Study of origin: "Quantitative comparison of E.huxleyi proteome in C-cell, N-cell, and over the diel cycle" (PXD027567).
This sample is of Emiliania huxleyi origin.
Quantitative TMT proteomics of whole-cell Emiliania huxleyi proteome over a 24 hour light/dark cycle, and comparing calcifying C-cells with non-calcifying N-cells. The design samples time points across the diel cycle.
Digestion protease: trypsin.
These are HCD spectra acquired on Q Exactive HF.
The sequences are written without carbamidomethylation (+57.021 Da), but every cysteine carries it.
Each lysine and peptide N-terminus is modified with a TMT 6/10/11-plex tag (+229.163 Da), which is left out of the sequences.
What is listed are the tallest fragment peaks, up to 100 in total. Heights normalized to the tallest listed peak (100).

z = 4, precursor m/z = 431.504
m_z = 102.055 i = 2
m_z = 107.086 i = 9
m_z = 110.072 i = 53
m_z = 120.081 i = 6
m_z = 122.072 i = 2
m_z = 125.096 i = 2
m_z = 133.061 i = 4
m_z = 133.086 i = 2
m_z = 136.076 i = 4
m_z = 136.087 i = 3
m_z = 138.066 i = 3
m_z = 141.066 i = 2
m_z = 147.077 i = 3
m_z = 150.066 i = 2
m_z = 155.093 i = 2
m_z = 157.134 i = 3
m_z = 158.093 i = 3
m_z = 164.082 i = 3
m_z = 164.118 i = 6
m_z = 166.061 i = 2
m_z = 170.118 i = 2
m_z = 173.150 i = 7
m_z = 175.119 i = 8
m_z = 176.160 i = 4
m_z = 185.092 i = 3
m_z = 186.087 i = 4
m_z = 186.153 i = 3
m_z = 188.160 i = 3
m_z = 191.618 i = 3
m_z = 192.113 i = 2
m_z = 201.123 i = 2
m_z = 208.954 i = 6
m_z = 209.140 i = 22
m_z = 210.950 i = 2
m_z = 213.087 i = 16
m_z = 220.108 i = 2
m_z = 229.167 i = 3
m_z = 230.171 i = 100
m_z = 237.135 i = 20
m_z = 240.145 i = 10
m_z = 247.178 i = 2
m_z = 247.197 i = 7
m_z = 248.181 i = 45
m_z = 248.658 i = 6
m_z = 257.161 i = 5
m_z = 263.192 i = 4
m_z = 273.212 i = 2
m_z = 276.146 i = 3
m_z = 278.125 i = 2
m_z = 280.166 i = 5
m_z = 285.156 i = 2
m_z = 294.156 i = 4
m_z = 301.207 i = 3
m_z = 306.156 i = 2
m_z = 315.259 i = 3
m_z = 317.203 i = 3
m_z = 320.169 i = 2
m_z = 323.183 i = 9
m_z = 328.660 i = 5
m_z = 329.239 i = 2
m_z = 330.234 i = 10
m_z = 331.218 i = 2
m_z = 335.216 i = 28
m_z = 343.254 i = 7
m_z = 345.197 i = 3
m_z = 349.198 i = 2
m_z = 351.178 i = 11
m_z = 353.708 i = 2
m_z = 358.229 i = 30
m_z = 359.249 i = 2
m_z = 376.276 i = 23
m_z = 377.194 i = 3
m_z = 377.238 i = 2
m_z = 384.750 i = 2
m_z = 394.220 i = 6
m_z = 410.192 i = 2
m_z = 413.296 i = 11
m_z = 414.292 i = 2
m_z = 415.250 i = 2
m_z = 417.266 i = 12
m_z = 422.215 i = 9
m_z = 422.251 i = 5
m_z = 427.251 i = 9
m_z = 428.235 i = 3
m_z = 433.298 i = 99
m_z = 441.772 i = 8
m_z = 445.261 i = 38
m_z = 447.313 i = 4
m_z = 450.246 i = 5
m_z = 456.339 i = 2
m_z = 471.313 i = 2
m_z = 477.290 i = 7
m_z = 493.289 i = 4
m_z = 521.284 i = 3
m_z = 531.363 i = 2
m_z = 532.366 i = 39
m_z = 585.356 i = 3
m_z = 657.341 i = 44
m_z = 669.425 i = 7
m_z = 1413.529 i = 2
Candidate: QSPDIAGGVHVGK
ID confidence: confident
Competing matches: none found
Elemental formula: C70[13C]8H129N19[15N]2O22
Calculated mass: 1721.9830 Da
Bond coverage: 10 of 12
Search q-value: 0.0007
Precursor neutral mass: 1721.987 Da
Stretches of unproven order: P3-D4
Peak annotations:
110.072  imm H
185.092  int SP
186.087  int AGG
209.140  int VH-28
213.087  int PD
230.171  tag ion
237.135  int VH
285.156  int AGGV
294.156  int GVH
330.234  a1
335.216  y4^2
351.178  int GGVH
358.229  b1
359.249  y1-17
376.276  y1
384.750  y5^2
417.266  a2
427.251  prec-17^4
428.235  b2-17
433.298  y2
441.772  y7^2
445.261  b2
477.290  y8^2
532.366  y3
657.341  b4
669.425  y4